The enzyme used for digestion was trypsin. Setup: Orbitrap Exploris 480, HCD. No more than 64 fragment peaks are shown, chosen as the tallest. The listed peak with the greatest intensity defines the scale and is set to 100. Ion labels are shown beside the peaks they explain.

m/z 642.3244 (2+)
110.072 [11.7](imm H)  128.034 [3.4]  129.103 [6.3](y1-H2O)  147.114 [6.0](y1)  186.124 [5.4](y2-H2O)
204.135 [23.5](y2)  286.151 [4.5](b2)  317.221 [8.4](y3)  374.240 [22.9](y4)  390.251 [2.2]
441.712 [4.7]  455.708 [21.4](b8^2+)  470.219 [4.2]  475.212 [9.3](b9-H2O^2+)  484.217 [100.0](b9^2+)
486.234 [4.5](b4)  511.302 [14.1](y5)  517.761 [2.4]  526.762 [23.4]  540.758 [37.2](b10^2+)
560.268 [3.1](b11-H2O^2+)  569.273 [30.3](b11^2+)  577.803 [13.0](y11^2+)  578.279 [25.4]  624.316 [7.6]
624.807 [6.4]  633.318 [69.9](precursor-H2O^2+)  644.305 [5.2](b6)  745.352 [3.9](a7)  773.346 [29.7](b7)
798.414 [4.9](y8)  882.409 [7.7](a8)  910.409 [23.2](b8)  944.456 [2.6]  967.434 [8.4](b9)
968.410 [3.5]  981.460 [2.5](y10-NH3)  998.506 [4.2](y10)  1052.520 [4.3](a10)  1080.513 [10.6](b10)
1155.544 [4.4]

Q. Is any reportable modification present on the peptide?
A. No.

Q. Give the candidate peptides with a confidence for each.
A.
  ERAESAEHGLGK [0.99]